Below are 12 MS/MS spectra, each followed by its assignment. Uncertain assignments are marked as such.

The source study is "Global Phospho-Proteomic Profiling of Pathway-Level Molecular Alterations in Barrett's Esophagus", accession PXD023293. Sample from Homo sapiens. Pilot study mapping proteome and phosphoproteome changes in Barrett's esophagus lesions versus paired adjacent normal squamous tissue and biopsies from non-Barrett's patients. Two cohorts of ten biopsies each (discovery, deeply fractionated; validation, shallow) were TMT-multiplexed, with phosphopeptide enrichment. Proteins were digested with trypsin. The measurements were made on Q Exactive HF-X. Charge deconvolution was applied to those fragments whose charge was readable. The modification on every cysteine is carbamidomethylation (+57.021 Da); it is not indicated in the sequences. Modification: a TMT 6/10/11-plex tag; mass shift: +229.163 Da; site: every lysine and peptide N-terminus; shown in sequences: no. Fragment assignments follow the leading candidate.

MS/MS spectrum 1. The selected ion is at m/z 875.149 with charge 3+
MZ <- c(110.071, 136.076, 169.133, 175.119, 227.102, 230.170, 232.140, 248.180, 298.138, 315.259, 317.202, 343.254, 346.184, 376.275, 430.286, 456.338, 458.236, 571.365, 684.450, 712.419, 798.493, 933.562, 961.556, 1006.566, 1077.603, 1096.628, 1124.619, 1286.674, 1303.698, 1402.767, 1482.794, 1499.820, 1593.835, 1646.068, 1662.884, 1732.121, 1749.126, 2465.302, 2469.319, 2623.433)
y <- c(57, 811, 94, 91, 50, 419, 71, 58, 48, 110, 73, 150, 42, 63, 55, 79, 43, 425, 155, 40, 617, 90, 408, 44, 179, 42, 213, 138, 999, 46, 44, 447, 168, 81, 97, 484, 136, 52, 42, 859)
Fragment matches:
  175.12 y1 +R
  1006.57 y6
  1077.60 y7 +A
  1303.70 y9 +PE
  1402.77 y10 +V
  1499.82 y11 +P
  1662.88 y12 +Y
  343.25 b1 +I
  456.34 b2 +I
  571.37 b3 +D
  684.45 b4 +I
  798.49 b5 +N
  961.56 b6 +Y
  1124.62 b7 +Y
  1286.67 y9-NH3
  1482.79 y11-NH3
  315.26 a1
  933.56 a6
  1096.63 a7
  2623.43 prec
  227.10 int. PE
  298.14 int. PEA
  136.08 imm. Y
  230.17 tag ion
Match: IIDINYYPVPEACLSNKR
Confidence in the match: 0.99
Order not fixed by the main ion series: P10-E11, C13-K17

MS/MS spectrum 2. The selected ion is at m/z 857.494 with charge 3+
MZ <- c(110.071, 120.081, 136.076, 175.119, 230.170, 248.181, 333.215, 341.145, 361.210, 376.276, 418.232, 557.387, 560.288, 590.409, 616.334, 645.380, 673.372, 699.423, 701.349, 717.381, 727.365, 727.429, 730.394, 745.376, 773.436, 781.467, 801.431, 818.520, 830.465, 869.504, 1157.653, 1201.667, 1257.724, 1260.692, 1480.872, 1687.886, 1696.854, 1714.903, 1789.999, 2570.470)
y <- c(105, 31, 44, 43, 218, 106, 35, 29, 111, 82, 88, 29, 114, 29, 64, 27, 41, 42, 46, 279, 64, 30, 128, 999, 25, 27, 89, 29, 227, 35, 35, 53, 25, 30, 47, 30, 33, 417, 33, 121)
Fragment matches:
  376.28 y1 +K
  781.47 y4 +YIE
  1480.87 y9
  699.42 b5
  1790.00 b13
  2570.47 prec
  136.08 imm. Y
  230.17 tag ion
Match: AALVDYLDGKAVDYIEK
Confidence in the match: 0.90
Order not fixed by the main ion series: A1-D5, Y6-D8, G9-D13, Y14-E16

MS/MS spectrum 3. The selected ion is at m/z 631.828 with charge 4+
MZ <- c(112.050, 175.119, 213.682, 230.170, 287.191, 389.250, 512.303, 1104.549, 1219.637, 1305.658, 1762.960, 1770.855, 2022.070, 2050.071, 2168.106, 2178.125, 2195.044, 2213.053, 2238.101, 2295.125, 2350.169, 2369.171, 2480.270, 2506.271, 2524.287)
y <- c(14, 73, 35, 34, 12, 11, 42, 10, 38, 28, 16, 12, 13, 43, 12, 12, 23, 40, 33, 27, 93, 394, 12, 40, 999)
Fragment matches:
  175.12 y1 +R
  1305.66 y10
  2238.10 y20
  287.19 b1 +G
  512.30 b4 +PAG
  1219.64 b11
  1762.96 b14 +KGE
  2050.07 b17 +TGE
  2178.13 b18 +Q
  2350.17 b20 +GD
  1770.86 y15-NH3
  2022.07 a17
  2524.29 prec
  230.17 tag ion
Match: GPAGPQGPRGDKGETGEQGDR
Confidence in the match: 0.90
Order not fixed by the main ion series: P2-G4, P5-D11, K12-E14, T15-E17, G19-D20

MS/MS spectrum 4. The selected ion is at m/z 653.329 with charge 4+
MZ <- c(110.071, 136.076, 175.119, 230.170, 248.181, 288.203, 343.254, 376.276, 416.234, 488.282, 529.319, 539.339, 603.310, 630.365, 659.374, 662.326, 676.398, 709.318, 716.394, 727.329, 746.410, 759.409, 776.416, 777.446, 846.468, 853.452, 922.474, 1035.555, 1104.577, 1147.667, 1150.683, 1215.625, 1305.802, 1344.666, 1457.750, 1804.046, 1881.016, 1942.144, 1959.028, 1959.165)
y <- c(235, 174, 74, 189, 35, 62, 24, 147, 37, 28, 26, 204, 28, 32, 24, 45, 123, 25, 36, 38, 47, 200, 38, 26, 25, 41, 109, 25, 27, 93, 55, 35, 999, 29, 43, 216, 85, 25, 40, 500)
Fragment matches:
  175.12 y1 +R
  776.42 y6
  1215.63 y10
  1344.67 y11 +E
  1457.75 y12 +L
  727.33 b4
  709.32 b4-H2O
  136.08 imm. Y
  230.17 tag ion
Match: SCYSLANQLELNPDFSRPNR
Confidence in the match: 0.90
Order not fixed by the main ion series: S1-S4, L5-Q8, L11-D14, F15-N19

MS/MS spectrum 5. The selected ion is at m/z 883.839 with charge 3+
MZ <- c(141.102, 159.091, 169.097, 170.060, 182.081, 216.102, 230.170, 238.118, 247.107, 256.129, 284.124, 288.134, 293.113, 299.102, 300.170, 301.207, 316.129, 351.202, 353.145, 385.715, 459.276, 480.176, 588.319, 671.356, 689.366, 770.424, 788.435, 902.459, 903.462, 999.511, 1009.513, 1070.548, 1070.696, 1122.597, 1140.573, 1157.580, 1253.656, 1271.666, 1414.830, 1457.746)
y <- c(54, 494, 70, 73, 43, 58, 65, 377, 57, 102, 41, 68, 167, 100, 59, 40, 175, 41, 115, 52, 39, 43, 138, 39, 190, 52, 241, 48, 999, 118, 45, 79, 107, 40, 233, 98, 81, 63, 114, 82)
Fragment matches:
  1009.51 y8
  1122.60 y9 +L
  1070.70 b6
  1414.83 b9 +QSE
  230.17 tag ion
Match: KVLGVDQSEILYQAMDIIR
Confidence in the match: 0.60
Alternatives: something unlisted - 0.40

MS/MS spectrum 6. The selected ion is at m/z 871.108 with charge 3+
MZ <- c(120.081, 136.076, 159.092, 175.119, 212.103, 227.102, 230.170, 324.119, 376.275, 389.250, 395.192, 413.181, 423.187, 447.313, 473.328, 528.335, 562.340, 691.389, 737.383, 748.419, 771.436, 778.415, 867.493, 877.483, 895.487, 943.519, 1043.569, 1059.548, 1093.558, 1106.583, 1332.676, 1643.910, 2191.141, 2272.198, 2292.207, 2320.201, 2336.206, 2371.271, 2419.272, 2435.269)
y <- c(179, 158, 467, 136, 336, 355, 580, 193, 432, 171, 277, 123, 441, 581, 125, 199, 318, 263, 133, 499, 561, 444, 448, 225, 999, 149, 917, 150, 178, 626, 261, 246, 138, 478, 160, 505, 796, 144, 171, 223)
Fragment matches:
  376.28 y1 +K
  447.31 y2 +A
  562.34 y3 +D
  778.42 y5 +SE
  877.48 y6 +V
  1093.56 y8 +SE
  528.34 b3 +LGQ
  748.42 b5 +YG
  895.49 b6 +F
  1106.58 b8 +PN
  1332.68 b10 +PE
  867.49 a6
  212.10 int. PN
  227.10 int. PE
  413.18 int. PEW
  120.08 imm. F
  136.08 imm. Y
  159.09 imm. W
  230.17 tag ion
Match: LGQYGFPNPEWSEVSEDAK
Confidence in the match: 0.99
Order not fixed by the main ion series: L1-Q3, Y4-G5, P7-N8, P9-E10, S12-E13, S15-E16

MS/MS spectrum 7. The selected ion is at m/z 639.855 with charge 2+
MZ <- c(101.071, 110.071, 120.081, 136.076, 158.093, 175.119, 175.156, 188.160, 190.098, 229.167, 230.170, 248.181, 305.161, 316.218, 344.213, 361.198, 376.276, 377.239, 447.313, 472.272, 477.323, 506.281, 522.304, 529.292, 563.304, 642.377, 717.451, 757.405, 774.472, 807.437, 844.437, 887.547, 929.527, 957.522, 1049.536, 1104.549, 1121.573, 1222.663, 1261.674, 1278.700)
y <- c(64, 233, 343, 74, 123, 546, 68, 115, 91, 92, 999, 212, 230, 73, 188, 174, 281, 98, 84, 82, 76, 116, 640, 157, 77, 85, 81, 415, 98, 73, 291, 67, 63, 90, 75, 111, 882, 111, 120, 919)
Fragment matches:
  175.12 y1 +R
  522.30 y4 +SLF
  807.44 y7 +GLD
  344.21 b1 +N
  472.27 b2 +Q
  529.29 b3 +G
  642.38 b4 +L
  757.41 b5 +D
  844.44 b6 +S
  957.52 b7 +L
  158.09 y1-NH3
  305.16 y2-NH3
  316.22 a1
  929.53 a7
  1278.70 prec
  101.07 imm. Q
  120.08 imm. F
  230.17 tag ion
Match: NQGLDSLFR
Confidence in the match: 0.99
Order not fixed by the main ion series: none

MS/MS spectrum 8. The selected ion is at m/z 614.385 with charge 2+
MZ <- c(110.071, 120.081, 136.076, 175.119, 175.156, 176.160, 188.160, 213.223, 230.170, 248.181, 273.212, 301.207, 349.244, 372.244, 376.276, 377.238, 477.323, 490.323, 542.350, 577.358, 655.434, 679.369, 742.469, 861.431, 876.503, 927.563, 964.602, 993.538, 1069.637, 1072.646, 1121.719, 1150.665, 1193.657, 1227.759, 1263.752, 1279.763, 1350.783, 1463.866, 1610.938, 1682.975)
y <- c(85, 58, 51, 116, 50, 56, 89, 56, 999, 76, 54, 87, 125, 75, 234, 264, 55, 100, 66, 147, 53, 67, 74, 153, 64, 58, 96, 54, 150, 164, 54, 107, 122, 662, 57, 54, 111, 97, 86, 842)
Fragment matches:
  175.12 y1 +R
  927.56 y9
  301.21 b1 +A
  372.24 b2 +A
  542.35 b4 +LG
  655.43 b5 +L
  742.47 b6 +S
  273.21 a1
  1227.76 prec
  230.17 tag ion
Match: AALGLSPITR
Confidence in the match: 0.90
Order not fixed by the main ion series: L3-G4, P7-T9

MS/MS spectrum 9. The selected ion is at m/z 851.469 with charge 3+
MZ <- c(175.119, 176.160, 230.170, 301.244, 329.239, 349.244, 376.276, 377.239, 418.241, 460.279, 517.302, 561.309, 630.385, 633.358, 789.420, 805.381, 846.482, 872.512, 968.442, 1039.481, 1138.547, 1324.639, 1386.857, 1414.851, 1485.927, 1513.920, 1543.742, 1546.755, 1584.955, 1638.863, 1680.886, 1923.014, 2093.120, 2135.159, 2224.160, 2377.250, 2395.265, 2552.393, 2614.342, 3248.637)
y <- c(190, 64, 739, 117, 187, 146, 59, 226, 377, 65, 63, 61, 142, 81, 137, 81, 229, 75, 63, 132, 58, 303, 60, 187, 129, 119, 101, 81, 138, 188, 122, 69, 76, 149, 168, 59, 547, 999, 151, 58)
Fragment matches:
  175.12 y1 +R
  418.24 y4 +AAT
  805.38 y9
  968.44 y10 +Y
  1039.48 y11 +A
  1138.55 y12 +V
  1680.89 y15 +GQK
  1923.01 y17 +IE
  2093.12 y19 +GL
  2224.16 y20 +M
  329.24 b1 +V
  460.28 b2 +M
  517.30 b3 +G
  630.39 b4 +L
  872.51 b6 +IE
  1414.85 b9 +GQK
  1513.92 b10 +V
  1584.96 b11 +A
  2135.16 b17
  301.24 a1
  1386.86 a9
  1485.93 a10
  2552.39 prec
  230.17 tag ion
Match: VMGLIEGQKVAYGGTGDAATR
Confidence in the match: 0.99
Order not fixed by the main ion series: I5-E6, G7-K9, G13-D17, A18-T20

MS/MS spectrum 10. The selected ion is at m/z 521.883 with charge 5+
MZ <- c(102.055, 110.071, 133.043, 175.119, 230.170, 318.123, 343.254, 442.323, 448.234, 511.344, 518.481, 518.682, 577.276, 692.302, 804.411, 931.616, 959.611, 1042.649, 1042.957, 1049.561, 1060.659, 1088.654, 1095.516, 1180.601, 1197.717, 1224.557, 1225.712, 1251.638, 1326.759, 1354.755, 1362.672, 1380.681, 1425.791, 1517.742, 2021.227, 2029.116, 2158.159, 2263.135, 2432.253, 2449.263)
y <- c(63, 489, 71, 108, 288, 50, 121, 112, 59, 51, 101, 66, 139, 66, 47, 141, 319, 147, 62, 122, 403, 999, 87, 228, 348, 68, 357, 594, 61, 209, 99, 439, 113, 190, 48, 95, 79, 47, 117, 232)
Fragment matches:
  175.12 y1 +R
  448.23 y3 +LC
  577.28 y4 +E
  692.30 y5 +D
  1049.56 y6 +K
  1180.60 y7 +M
  1251.64 y8 +A
  1380.68 y9 +E
  1517.74 y10 +H
  2263.14 y14
  343.25 b1 +L
  442.32 b2 +V
  959.61 b4 +CK
  1088.65 b5 +E
  1225.71 b6 +H
  1354.76 b7 +E
  1425.79 b8 +A
  2029.12 b11 +MKD
  2158.16 b12 +E
  318.12 y2-NH3
  1362.67 y9-H2O
  931.62 a4
  1060.66 a5
  1197.72 a6
  1326.76 a7
  518.48 prec-NH3^5+
  102.06 imm. E
  110.07 imm. H
  133.04 imm. C(cam)
  230.17 tag ion
  518.68 prec-NH3^5+ isotope
Match: LVCKEHEAMKDELCR
Confidence in the match: 0.99
Order not fixed by the main ion series: C3-K4, L13-C14

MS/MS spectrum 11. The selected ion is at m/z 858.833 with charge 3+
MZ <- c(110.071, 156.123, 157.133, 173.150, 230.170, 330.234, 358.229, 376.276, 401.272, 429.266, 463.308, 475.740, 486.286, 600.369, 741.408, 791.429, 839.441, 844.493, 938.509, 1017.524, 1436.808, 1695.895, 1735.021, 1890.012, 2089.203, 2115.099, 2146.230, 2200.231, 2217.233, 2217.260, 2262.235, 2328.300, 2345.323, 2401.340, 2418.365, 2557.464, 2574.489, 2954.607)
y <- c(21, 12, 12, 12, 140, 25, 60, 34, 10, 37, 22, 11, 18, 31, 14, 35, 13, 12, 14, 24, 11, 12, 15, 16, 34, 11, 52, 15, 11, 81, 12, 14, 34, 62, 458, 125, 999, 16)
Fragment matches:
  376.28 y1 +K
  1735.02 y10
  2089.20 y14
  2146.23 y15 +G
  2217.26 y16 +A
  358.23 b1 +Q
  429.27 b2 +A
  486.29 b3 +G
  741.41 b6 +PAS
  1436.81 b12
  2200.23 y16-NH3
  839.44 b14-NH3^2+
  330.23 a1
  401.27 a2
  2574.49 prec
  230.17 tag ion
Match: QAGPASVPLRTEEEFKK
Confidence in the match: 0.90
Order not fixed by the main ion series: P4-S6, P8-E12, E13-K16

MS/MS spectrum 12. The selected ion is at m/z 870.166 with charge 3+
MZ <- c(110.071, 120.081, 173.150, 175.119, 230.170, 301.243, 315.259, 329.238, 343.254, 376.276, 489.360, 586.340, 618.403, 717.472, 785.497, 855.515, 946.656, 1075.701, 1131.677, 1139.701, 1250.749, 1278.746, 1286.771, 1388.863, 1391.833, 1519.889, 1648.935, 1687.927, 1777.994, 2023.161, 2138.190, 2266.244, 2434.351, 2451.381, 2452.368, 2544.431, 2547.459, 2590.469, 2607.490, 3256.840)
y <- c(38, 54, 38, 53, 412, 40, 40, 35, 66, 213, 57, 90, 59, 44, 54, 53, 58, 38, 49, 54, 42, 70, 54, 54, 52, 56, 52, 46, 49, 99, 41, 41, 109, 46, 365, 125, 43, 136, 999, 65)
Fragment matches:
  175.12 y1 +R
  946.66 y4 +GKK
  1075.70 y5 +E
  1388.86 y8 +ALE
  2023.16 y14
  2138.19 y15 +D
  2266.24 y16 +Q
  343.25 b1 +L
  586.34 b3 +QD
  315.26 a1
  120.08 imm. F
  230.17 tag ion
Match: LQDFASTVEALEEGKKR
Confidence in the match: 0.90
Order not fixed by the main ion series: F4-E9, A10-E12, G14-K16